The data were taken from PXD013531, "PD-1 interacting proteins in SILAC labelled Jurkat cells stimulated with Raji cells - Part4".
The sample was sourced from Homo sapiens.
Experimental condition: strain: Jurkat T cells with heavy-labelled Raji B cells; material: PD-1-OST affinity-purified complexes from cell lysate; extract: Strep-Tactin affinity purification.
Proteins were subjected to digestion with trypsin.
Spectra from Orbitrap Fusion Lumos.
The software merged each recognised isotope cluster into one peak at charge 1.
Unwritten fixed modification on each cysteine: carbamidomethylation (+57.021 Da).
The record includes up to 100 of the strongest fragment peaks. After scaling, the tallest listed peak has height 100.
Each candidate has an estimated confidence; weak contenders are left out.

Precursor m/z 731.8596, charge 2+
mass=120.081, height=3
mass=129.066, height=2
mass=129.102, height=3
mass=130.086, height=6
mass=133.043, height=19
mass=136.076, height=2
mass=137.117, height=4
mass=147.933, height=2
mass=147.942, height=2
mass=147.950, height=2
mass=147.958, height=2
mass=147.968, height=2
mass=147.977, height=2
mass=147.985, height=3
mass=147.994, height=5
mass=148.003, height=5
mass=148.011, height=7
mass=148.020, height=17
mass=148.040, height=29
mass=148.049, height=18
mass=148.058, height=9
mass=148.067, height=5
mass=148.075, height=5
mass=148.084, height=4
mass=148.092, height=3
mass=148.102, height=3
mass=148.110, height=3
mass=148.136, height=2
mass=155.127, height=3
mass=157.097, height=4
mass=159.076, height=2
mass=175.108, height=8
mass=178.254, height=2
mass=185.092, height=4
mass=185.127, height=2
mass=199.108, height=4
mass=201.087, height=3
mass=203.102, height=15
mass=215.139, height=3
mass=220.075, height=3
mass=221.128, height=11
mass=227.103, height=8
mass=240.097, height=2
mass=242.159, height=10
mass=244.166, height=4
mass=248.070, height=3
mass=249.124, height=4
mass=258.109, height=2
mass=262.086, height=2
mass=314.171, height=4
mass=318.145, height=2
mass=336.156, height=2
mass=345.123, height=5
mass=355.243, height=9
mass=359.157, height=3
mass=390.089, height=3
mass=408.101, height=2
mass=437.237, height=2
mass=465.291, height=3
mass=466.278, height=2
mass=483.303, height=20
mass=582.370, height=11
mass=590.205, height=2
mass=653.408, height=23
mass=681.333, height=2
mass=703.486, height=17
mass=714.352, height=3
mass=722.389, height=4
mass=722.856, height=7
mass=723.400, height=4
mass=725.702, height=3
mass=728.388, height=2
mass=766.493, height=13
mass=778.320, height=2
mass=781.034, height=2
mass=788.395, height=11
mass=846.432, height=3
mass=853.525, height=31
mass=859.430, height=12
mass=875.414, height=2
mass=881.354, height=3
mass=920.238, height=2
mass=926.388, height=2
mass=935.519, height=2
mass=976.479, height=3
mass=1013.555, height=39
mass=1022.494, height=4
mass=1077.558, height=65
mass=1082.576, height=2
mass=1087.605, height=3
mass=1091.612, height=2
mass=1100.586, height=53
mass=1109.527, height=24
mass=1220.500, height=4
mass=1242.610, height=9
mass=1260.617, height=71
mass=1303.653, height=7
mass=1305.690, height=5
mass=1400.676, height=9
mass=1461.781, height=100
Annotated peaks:
* 1260.62 = y11
* 1100.59 = y10
* 1013.56 = y9
* 853.53 = y8
* 653.41 = y6
* 483.30 = y4
* 133.04 = immonium C(cam)
* 203.10 = b2
* 766.49 = y7
* 582.37 = y5
* 242.16 = y2
* 355.24 = y3
* 1242.61 = y11-H2O
* 175.11 = a2
* 722.86 = p-H2O^2
* 345.12 = b3-H2O
* 137.12 = y1-H2O
* 185.09 = b2-H2O
* 390.09 = internal-CSC-H2O
* 155.13 = y1
* 465.29 = y4-H2O
* 881.35 = b8
* 466.28 = y4-NH3
* 1082.58 = y10-H2O
* 681.33 = y12^2
* 408.10 = internal-CSC
Assignment: TTCSCSLAVQLSK(+8), probability 0.99
Modified residues: a heavy SILAC label on K13; Theoretical neutral mass: 1461.7047 Da; Error: -0.0 ppm; Matched intensity: 42%; Cleavages seen: 12 of 12; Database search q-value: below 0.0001; From protein: ATPase GET3 (GET3, O43681); Neutral mass: 1461.705 Da